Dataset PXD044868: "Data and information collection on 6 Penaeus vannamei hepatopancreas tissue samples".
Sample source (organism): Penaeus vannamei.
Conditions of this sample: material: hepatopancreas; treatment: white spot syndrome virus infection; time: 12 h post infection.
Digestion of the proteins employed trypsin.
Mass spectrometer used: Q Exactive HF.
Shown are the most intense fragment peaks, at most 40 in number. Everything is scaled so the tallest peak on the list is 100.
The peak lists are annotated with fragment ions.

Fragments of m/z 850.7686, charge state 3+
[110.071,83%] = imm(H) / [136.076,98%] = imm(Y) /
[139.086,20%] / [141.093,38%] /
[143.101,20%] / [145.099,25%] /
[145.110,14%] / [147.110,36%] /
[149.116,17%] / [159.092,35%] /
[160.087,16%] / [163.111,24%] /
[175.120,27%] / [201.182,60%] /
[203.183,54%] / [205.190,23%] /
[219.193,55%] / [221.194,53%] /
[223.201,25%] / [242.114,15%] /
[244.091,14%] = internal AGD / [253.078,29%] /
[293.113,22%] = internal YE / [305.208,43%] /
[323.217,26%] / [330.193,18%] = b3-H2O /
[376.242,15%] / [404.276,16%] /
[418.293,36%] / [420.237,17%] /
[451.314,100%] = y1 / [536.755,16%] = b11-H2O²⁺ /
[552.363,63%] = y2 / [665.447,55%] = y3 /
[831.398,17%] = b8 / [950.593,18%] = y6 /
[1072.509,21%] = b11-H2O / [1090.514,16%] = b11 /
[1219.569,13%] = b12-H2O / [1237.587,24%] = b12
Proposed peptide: HPIPEEGATGTFYEAGDILTK[iTRAQ8plex]
Chance of being right: 90%
Modified residues: an iTRAQ 8-plex tag on K21
Chemical formula: C108[13C]7H176N27[15N]O37
Calculated mass: 2549.2956 Da
Precursor error: -4.6 ppm
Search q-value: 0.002
Precursor neutral mass: 2549.284 Da